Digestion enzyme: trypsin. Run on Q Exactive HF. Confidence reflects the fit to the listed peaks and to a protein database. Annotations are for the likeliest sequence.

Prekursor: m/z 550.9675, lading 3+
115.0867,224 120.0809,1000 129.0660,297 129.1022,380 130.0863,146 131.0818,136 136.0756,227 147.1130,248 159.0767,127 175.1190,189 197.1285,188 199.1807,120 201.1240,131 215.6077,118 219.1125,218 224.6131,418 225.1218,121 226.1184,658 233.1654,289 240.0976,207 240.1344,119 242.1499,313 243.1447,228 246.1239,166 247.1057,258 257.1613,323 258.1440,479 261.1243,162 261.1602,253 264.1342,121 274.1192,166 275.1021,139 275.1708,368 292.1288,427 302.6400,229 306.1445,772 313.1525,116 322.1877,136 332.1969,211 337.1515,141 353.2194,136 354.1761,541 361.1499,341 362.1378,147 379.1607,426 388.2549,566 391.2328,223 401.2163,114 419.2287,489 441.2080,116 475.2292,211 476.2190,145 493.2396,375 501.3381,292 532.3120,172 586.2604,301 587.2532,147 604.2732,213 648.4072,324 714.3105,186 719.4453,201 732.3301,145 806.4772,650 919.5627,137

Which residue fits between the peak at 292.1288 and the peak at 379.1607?
The peaks are 87.0319 apart, matching serine (S) with residue mass 87.0320.

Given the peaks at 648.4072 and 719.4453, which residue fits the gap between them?
With a residue mass of 71.0371, alanine (A) matches the gap of 71.0381.

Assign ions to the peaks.
y1 (147.1130), y2 (275.1708), y3 (388.2549), y4 (501.3381), y5 (648.4072), y6 (719.4453), y7 (806.4772), y8 (919.5627), b2 (292.1288), b3 (379.1607), b5 (604.2732), b6 (732.3301), y1-H2O (129.1022), y1-NH3 (130.0863), y2-H2O (257.1613), y2-NH3 (258.1440), b2-H2O (274.1192), b2-NH3 (275.1021), b3-H2O (361.1499), b3-NH3 (362.1378), b5-H2O (586.2604), a2 (264.1342), int SA-CO (131.0818), int SA (159.0767), int IS (201.1240), int AF (219.1125), int PQ (226.1184), int FI-CO (233.1654), int QI (242.1499), int FI (261.1602), int SAF (306.1445), int SPQ (313.1525), int AFI (332.1969), int PQQ (354.1761), int ISAF (419.2287), int SPQQ (441.2080), imm. F (120.0809), imm. Y (136.0756)

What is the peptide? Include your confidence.
QYSPQQISAFILQK (prob. 99%)